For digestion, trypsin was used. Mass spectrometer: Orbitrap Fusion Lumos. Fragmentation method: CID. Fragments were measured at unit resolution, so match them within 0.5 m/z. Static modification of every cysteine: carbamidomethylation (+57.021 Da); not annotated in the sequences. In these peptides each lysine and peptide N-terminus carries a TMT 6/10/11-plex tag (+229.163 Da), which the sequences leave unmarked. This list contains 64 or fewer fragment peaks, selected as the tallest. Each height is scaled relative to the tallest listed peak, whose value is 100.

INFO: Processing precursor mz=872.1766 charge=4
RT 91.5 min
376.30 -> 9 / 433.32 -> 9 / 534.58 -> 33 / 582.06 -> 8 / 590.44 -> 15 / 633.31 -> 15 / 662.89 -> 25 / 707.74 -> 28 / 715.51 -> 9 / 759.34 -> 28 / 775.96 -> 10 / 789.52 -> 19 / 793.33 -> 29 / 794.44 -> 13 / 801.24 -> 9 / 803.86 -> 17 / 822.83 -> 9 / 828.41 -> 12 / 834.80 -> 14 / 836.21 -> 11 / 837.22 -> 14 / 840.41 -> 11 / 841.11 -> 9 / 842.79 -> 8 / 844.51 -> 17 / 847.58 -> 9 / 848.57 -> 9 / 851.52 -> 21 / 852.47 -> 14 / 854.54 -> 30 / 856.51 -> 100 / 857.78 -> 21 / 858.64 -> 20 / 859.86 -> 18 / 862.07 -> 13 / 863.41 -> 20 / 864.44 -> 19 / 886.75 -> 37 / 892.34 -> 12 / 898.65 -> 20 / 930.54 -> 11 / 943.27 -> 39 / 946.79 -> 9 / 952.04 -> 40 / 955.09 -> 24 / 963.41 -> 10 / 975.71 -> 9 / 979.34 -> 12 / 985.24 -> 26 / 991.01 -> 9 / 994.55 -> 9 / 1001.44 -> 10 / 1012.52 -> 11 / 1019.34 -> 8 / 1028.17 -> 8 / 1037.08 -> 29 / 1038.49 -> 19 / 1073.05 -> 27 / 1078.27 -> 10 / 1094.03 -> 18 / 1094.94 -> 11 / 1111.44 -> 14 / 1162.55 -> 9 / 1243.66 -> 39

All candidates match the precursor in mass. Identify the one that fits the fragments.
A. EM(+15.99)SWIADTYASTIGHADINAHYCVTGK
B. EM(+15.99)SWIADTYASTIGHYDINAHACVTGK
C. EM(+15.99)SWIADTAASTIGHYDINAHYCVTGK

B fits best.

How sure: secure, 98%
Peak assignments:
  952.04 b_23³⁺
  943.27 y_15²⁺
  886.75 y_14²⁺ or b_14²⁺
  534.58 y_3
  793.33 y_5
  955.09 b_15²⁺
  1094.03 b_17²⁺
  633.31 y_4
  794.44 y_5 M+1
  963.41 b_6
  1001.44 y_7
  847.58 y_6-NH3
  433.32 y_2
  376.30 y_1